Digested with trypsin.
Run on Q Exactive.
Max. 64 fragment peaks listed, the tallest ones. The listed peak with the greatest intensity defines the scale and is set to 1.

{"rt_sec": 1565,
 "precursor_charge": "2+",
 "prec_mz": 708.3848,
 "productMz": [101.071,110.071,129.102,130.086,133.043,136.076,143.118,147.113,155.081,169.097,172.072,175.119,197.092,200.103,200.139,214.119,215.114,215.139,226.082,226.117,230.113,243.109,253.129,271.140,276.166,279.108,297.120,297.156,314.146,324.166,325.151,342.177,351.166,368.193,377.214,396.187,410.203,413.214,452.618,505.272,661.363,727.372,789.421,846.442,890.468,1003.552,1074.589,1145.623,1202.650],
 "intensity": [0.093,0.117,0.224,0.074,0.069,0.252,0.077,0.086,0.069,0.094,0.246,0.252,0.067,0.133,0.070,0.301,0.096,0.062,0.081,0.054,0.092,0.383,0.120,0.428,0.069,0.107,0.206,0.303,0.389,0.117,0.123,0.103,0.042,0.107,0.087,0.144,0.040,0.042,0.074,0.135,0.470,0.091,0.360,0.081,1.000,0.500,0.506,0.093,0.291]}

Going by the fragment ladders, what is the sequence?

The precursor, m/z 708.3848 with charge state 2+, has neutral mass 1414.755 Da.

Stepping through the y ions from the C-terminus, beginning from water plus a proton (19.018):
y1 175.119: +156.101 = R
y2 276.166: +101.047 = T
y3 377.214: +101.048 = T
y4 505.272: +128.058 = Q
y(n) 661.363: +156.091 = a mass that would fit R, or G + V
y(n) 789.421: +128.058 = Q
y(n) 890.468: +101.047 = T
y(n) 1003.552: +113.084 = L/I
y(n) 1074.589: +71.037 = A
y(n) 1145.623: +71.034 = A
y(n) 1202.650: +57.027 = G
Step from the final y ion to the whole peptide (MH+): 213.11 = a mass that would fit G + R, or N + V

Reading from the N-terminal end, the b series starts at a proton (1.007):
b2 214.119: +213.112 = a mass that would fit G + R, or N + V
b3 271.140: +57.021 = G
b4 342.177: +71.037 = A
b5 413.214: +71.037 = A

Result: (213.112 Da)GAALTQ(156.091 Da)QTTR, incomplete where a mass is shown. Leu and Ile weigh the same, so both are written L.

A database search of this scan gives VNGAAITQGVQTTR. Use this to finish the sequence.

VN accounts for the 213.112 gap (calc. 213.111).
GV accounts for the 156.091 gap (calc. 156.090).
Peptide mass: 1414.753 Da (calculated).

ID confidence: almost certain, 98%
Fragment assignments: immonium Q 101.07, internal NG 172.07, y1 175.12, b2-NH3 197.09, internal GAA 200.10, b2 214.12, internal IT 215.14, internal TQ 230.11, internal NGA 243.11, b3-H2O 253.13, b3 271.14, y2 276.17, internal NGAA 314.15, b4-H2O 324.17, b4-NH3 325.15, b4 342.18, y3 377.21, b5-NH3 396.19, b5 413.21, y4 505.27, y6 661.36, y7 789.42, y8 890.47, y9 1003.55, y10 1074.59, y11 1145.62, y12 1202.65